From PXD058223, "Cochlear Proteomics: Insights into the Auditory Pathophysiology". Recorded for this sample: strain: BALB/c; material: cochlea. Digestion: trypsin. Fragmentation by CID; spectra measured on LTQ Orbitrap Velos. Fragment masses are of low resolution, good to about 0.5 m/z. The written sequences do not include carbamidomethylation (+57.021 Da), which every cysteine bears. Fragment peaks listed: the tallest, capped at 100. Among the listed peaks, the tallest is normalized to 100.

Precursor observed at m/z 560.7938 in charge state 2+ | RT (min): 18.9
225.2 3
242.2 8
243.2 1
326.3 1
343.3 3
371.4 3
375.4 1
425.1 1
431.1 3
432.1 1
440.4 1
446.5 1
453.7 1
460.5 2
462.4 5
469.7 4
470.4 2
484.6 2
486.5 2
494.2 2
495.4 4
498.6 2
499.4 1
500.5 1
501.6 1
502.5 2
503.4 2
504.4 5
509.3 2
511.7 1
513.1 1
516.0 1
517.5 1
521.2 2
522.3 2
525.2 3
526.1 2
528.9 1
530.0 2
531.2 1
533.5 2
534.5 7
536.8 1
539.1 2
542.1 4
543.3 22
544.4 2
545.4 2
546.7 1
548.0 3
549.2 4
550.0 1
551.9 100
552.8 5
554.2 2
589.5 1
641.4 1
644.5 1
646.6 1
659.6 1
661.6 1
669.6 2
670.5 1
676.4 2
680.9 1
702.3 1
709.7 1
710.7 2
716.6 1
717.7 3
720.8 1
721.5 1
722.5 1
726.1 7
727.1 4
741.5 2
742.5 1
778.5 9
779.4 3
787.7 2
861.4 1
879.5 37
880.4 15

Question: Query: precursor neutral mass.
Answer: By the relation M = (m/z − 1.00728) × 2, M is 1119.573 Da.

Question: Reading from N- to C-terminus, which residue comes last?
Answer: R = arginine.

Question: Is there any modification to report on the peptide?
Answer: None to report.

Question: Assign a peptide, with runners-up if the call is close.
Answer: IQTGCVSTVR - 99%

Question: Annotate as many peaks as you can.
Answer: 551.9 = p-H2O 2+, 879.5 = y8, 543.3 = y5-H2O or b5-NH3, 880.4 = y8 iso1, 778.5 = y7, 242.2 = b2, 504.4 = y9 2+, 462.4 = y4, 779.4 = y7 iso1, 225.2 = b2-NH3, 343.3 = b3

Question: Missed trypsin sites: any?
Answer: No missed sites.